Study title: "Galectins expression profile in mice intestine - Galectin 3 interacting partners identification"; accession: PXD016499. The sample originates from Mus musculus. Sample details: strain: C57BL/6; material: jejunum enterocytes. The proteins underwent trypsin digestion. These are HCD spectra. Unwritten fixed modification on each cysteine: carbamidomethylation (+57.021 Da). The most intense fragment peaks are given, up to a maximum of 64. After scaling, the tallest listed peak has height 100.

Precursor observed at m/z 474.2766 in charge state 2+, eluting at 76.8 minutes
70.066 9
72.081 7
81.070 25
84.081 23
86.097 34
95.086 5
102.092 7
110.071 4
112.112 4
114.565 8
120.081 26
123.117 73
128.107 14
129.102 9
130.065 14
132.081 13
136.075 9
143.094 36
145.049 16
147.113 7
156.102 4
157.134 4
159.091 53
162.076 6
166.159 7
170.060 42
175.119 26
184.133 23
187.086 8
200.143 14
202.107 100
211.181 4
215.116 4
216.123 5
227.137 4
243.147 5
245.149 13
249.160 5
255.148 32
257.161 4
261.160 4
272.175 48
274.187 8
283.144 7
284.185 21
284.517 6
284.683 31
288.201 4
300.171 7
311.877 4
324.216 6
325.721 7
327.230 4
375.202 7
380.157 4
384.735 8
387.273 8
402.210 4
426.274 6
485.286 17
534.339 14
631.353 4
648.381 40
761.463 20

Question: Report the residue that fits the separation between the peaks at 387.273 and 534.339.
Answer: Here the gap is 147.066, a match for phenylalanine (F) with its residue mass of 147.068.

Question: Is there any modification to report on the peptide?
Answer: No, nothing to report.

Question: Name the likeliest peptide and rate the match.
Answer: WLNFLVR
P(correct): 0.99

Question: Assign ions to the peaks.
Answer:
ion	m/z
immonium V	72.08
immonium L/I	86.10
immonium F	120.08
immonium W	159.09
y1+	175.12
y2-NH3+	257.16
a2+	272.18
y2+	274.19
b2+	300.17
internal LNF	375.20
y3+	387.27
y4+	534.34
y5-NH3+	631.35
y5+	648.38
y6+	761.46

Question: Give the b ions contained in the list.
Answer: b2.